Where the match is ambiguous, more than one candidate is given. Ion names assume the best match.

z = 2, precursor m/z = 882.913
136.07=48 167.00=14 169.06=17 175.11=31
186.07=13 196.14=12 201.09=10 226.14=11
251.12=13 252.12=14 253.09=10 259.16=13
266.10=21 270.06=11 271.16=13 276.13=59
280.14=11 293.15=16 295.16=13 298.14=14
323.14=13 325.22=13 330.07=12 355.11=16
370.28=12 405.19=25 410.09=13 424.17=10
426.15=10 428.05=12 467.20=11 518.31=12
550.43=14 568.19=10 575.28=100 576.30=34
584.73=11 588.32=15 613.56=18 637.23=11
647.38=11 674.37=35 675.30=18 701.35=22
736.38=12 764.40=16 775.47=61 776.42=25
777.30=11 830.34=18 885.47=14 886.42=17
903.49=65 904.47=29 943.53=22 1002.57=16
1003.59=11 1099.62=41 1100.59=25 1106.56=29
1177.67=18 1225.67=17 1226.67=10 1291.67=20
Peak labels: y1 +R 175.11, y2 +T 276.13, y3 +E 405.19, y4 +L 518.31, y5 +G 575.28, y6 +V 674.37, y7 +T 775.47, y8 +Q 903.49, y9 +V 1002.57, y10 +P 1099.62, y10++ 550.43, b3 +[Ammonia-loss]-QSV 298.14, b4 +G 355.11, y2-NH3 259.16, y8-H2O 885.47, y8-NH3 886.42, y12-H3PO4 1225.67, y12-H3PO4++ 613.56, b3-H2O 280.14, b5-H2O 424.17, b7-H3PO4 568.19, b9-H3PO4 764.40, a3 270.06, y5 M+1 576.30, y6 M+1 675.30, y7 M+1 776.42, y8 M+1 904.47, y9 M+1 1003.59, y10 M+1 1100.59, y12-H3PO4 M+1 1226.67
Top hit: [Ammonia-loss]-QSVGSGS[Phospho]PVQTVGLETR (prob. 0.95)
Modifications: ammonia loss on the N-terminus and phosphorylation on S7 | Molecular formula: C70H118N21O30P | Protein: Adenomatous polyposis coli protein (Apc, Q61315) | Protein positions: 2707-2723 | Protein's organism: Mus musculus | Precursor neutral mass: 1763.811 Da | Residues whose order the peaks leave open: Q1-V3, S5-S7

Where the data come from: Sample from Mus musculus. The instrument used was Orbitrap Fusion Lumos. Expect fragment mass errors of up to 0.5 m/z.